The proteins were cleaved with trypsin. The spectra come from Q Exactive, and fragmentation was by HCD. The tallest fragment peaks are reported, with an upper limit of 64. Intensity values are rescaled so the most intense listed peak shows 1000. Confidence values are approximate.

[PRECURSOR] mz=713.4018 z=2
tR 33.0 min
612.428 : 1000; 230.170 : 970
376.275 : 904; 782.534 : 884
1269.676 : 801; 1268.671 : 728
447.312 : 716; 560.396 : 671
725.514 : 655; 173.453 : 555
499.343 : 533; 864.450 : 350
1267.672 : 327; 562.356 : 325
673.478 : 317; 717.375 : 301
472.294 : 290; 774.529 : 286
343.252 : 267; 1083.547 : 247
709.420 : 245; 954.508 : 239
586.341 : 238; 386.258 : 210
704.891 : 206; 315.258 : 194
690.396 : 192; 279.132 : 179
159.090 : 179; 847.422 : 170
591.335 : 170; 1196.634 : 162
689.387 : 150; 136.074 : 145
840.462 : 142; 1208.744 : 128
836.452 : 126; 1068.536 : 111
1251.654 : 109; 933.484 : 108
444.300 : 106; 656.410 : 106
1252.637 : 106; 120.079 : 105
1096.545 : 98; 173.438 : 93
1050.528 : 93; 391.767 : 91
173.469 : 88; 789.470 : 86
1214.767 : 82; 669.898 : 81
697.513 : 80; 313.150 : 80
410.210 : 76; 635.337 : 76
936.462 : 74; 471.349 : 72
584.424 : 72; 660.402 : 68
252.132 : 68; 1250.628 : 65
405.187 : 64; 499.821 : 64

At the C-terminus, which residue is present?
It is lysine (K).

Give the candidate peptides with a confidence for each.
[TMT6plex]-LENMFWK[TMT6plex]
Assignment confidence: high, 99%

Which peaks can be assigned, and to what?
120.079 → immonium F
159.090 → immonium W
230.170 → intact tag
315.258 → a1
343.252 → b1
376.275 → y1
444.300 → a2
472.294 → b2
562.356 → y2
586.341 → b3
689.387 → a4
704.891 → precursor-NH3++
709.420 → y3
717.375 → b4
836.452 → a5
840.462 → y4
847.422 → b5-NH3
864.450 → b5
954.508 → y5
1050.528 → b6
1083.547 → y6